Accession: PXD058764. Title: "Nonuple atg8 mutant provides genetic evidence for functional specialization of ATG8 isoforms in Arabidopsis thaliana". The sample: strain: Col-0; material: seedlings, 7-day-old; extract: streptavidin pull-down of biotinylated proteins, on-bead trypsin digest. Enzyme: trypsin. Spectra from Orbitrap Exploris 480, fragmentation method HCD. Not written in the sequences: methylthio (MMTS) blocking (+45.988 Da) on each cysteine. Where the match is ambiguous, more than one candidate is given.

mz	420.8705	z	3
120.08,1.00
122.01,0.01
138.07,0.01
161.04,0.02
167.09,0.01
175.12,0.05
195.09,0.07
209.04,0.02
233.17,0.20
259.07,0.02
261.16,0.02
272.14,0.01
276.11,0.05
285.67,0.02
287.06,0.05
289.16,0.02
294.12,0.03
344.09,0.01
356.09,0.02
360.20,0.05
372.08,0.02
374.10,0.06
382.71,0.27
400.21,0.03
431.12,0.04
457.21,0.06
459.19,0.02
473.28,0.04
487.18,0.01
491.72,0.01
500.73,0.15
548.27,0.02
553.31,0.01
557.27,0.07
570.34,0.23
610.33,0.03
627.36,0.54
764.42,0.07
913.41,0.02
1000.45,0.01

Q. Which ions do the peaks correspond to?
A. 120.08 [Imm-F], 167.09 [int. HG-CO], 175.12 [y_1], 195.09 [int. HG], 233.17 [a_2], 259.07 [int. CH-CO], 261.16 [b_2], 272.14 [y_2-NH3], 285.67 [y_5^2+], 287.06 [int. CH], 289.16 [y_2], 344.09 [int. CHG], 356.09 [int. SCH-H2O], 360.20 [y_3], 374.10 [int. SCH], 382.71 [y_7^2+], 431.12 [int. SCHG], 457.21 [y_8^2+], 473.28 [y_4], 487.18 [int. LSCH], 491.72 [y_9-H2O^2+], 500.73 [y_9^2+], 548.27 [y_10-H2O^2+], 553.31 [y_5-NH3], 557.27 [y_10^2+], 570.34 [y_5], 610.33 [y_6-NH3], 627.36 [y_6], 764.42 [y_7], 913.41 [y_8], 1000.45 [y_9]

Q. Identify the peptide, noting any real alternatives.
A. FLSCHGPLANR
Probability: 99%

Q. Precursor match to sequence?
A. By calculation the m/z is 420.8707, which means an error of -0.5 ppm.

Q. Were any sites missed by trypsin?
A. Missed sites: 0.

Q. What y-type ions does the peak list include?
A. y1, y2, y3, y4, y5, y6, y7, y8, y9 and y10.

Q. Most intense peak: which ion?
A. The m/z 120.08 peak is Imm-F, meaning the immonium ion of phenylalanine.